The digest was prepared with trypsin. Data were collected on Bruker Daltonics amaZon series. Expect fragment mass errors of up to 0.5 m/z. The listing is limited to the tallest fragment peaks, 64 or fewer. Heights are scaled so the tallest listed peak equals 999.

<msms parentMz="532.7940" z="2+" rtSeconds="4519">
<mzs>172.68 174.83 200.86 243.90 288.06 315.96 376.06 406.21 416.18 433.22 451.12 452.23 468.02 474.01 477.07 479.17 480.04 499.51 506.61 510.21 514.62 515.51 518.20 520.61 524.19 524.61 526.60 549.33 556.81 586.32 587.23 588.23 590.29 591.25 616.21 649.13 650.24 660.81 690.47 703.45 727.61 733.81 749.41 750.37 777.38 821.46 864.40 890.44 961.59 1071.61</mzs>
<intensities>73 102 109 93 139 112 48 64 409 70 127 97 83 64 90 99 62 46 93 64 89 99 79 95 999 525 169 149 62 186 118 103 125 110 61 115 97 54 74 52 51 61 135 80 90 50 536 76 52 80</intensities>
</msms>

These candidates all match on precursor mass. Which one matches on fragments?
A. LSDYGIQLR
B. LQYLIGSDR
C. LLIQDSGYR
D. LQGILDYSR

A - LSDYGIQLR.

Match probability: 99%
Labelled peaks:
y7: 864.40
prec-NH3(2+): 524.61
y3: 416.18
y5: 586.32
y2 or a3: 288.06
y6: 749.41
a4: 451.12
b6: 649.13
b3: 315.96
b2: 200.86
y1: 174.83
b4: 479.17
b7: 777.38
y6 13C: 750.37
b5-H2O: 518.20
b8: 890.44